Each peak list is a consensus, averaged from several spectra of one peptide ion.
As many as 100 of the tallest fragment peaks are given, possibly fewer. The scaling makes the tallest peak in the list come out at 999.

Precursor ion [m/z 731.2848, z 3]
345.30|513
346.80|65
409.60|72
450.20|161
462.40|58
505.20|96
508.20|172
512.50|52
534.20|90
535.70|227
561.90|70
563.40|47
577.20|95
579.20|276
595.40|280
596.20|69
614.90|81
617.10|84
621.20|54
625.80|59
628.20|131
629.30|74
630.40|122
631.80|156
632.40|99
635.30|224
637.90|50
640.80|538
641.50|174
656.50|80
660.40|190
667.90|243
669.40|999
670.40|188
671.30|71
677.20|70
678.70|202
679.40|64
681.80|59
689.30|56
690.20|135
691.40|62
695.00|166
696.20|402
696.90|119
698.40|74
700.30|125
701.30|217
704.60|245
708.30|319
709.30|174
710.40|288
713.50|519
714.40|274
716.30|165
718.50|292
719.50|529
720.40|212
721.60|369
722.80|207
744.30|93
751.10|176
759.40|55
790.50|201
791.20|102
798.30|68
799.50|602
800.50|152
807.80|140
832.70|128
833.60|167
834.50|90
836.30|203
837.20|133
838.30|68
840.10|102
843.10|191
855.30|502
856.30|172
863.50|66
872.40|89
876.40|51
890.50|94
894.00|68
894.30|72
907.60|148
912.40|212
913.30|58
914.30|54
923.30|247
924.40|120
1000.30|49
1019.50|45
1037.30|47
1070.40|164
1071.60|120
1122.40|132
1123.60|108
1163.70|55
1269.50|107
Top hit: M[+15.9949]AC[+57.0215]ESPYGPIM[+15.9949]SQEEC[+57.0215]DR
Match confidence: 99%
Modified residues: oxidation on M1, carbamidomethylation on C3, oxidation on M11 and carbamidomethylation on C16
Backbone bonds with an ion: 13 of 17
Protein match: Carboxypeptidase Y (cpy1, O13849)
Position in protein: 774-791
Peak labels: y3 (450.20), b9++ (505.20), b4 (508.20), y8++ (535.70), b10++ (561.90), b5-H2O (577.20), y4 (579.20), b11++ (635.30), y10++ (640.80), y11++ (669.40), b12++ (678.70), y5 (708.30), y5 isotope (709.30), y12++ (751.10), b14-H2O++ (798.30), y13++ (799.50), b14++ (807.80), y6 (836.30), y6 isotope (837.20), y14++ (843.10), b7 (855.30), b7 isotope (856.30), b8-H2O (894.30), y15++ (907.60), b8 (912.40), b8 isotope (913.30), y7 (923.30), y7 isotope (924.40), y8 (1070.40), y8 isotope (1071.60), b10 (1122.40), b10 isotope (1123.60), b11 (1269.50)

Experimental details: The sample under study is from Schizosaccharomyces pombe. Method used for fragmentation: CID. Low-resolution MS/MS; allow 0.5 m/z on fragment masses.